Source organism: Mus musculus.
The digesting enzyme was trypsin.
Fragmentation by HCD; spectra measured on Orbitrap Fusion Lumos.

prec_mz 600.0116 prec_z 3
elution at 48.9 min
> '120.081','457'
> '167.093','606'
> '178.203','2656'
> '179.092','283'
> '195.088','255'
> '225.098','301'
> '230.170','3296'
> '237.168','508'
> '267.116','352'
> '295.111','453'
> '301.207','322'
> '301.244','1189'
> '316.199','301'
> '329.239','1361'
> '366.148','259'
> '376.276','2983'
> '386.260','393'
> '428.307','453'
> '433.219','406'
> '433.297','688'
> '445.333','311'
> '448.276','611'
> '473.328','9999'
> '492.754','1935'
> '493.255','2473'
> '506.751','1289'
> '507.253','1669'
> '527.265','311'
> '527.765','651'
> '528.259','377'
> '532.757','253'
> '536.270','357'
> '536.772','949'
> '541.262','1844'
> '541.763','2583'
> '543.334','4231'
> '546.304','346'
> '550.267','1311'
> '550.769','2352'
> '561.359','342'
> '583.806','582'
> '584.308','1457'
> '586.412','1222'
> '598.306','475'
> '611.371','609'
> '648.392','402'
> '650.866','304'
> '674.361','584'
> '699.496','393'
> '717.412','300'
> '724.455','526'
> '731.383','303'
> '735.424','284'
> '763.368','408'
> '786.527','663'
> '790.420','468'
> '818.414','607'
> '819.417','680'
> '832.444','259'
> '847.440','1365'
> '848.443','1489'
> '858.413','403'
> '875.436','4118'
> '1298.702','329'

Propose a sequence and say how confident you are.
RFELQGSGHSLLPK(+229.16)
Est. probability: 99%

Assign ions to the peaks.
376.276 y1+ +K(+229.16), 473.328 y2+ +P, 237.168 y2++, 586.412 y3+ +L, 699.496 y4+ +L, 786.527 y5+ +S, 433.219 b3+ +RFE, 546.304 b4+ +L, 674.361 b5+ +Q, 731.383 b6+ +G, 818.414 b7+ +S, 875.436 b8+ +G, 506.751 b9++ +H, 550.267 b10++ +S, 858.413 b8-NH3+, 541.262 b10-H2O++, 790.420 a7+, 847.440 a8+, 167.093 GH-CO internal, 195.088 GH internal, 225.098 HS internal, 120.081 imm(F), 230.170 intact tag, 848.443 a8+ isotope

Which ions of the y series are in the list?
y1, y2, y3, y4 and y5.

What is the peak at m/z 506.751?
The m/z 506.751 peak is b9++, meaning the first 9 residues (RFELQGSGH), charge 2+.

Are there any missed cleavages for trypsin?
The count is 1, after R1.